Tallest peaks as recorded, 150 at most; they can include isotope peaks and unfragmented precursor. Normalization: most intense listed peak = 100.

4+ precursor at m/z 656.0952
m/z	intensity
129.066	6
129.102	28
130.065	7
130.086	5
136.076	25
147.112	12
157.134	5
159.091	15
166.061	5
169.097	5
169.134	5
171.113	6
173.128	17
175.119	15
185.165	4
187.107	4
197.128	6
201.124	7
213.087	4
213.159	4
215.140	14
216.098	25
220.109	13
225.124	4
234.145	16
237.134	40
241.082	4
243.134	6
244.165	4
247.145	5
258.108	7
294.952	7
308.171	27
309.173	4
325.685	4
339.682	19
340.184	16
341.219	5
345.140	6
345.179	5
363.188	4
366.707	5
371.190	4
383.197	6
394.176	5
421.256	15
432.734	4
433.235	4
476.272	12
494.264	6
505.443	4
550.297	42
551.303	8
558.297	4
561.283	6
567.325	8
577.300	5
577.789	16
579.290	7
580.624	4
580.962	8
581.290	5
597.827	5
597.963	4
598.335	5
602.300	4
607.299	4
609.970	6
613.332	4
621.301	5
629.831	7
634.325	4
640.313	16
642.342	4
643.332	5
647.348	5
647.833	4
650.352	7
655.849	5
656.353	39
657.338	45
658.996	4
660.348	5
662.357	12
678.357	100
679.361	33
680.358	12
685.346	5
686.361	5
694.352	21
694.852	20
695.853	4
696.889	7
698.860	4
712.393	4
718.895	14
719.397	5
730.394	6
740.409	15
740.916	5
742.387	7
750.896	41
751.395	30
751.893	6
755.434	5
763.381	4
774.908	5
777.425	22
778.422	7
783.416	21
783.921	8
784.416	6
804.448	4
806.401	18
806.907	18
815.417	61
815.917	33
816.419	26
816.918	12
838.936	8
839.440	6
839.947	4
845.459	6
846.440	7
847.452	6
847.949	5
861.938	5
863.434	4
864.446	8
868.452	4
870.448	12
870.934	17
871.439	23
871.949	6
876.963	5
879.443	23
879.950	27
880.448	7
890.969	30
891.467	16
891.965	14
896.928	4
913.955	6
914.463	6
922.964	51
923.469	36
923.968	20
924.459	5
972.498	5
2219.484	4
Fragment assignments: 678.357 (b6), 815.417 (y13++), 922.964 (y15++), 550.297 (b5), 750.896 (y12++), 237.134 (b2), 923.469 (y15++ isotope), 679.361 (b6 isotope), 815.917 (y13++ isotope), 751.395 (y12++ isotope), 890.969 (y15-CH4SO++), 129.102 (y1-H2O), 879.950 (y14++ isotope), 308.171 (b3), 816.419 (y13++ 2nd isotope), 216.098 (internal-SQ), 871.439 (y14-NH3++ isotope), 879.443 (y14++), 777.425 (b7), 783.416 (y13-CH4SO++), 694.352 (y11++), 923.968 (y15++ 2nd isotope), 694.852 (y11++ isotope), 339.682 (b6++), 870.934 (y14-NH3++), 234.145 (y2), 340.184 (b6++ isotope), 891.467 (y15-CH4SO++ isotope), 421.256 (b4), 215.140 (internal-LE-CO), 891.965 (y15-CH4SO++ 2nd isotope), 718.895 (y12-CH4SO++), 870.448 (y14-H2O++), 662.357 (y11-CH4SO++), 476.272 (y4), 816.918 (y13++ 3rd isotope), 147.112 (y1), 783.921 (y13-CH4SO++ isotope), 551.303 (b5 isotope), 742.387 (y12-NH3++), 629.831 (y10++), 778.422 (b7 isotope), 846.440 (b8-H2O), 258.108 (internal-EQ), 880.448 (y14++ 2nd isotope), 913.955 (y15-H2O++), 243.134 (internal-LE), 561.283 (b10++), 751.893 (y12++ 2nd isotope), 914.463 (y15-H2O++ isotope), 847.452 (y14-CH4SO++), 784.416 (y13-CH4SO++ 2nd isotope), 345.140 (internal-SQE), 719.397 (y12-CH4SO++ isotope), 685.346 (y11-H2O++), 972.498 (y16++), 847.949 (y14-CH4SO++ isotope), 660.348 (b6-H2O), 169.097 (internal-VS-H2O), 345.179 (y3-H2O), 130.086 (y1-NH3), 187.107 (internal-VS), 371.190 (internal-LEQ), 363.188 (y3), 613.332 (y5), 433.235 (b8++ isotope), 432.734 (b8++), 309.173 (b3 isotope), 225.124 (internal-LE-H2O)
Suggested sequence: VHALEQVSQELETQLRM[Oxidation]HLESK (confident)
Mods: oxidation on M17; Error: +9.1 ppm; Matched intensity: 66%; Backbone bonds with an ion: 16 of 21; From protein: Phakinin (BFSP2, Q13515); Residues: 122-143; Precursor neutral mass: 2620.352 Da; Residues the ladder does not order: V1-H2, T13-M17

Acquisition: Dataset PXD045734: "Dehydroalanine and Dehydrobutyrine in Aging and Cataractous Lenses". Material from Homo sapiens was analysed. Digestion enzyme: trypsin. The measurements used Q Exactive as the mass spectrometer and HCD for fragmentation.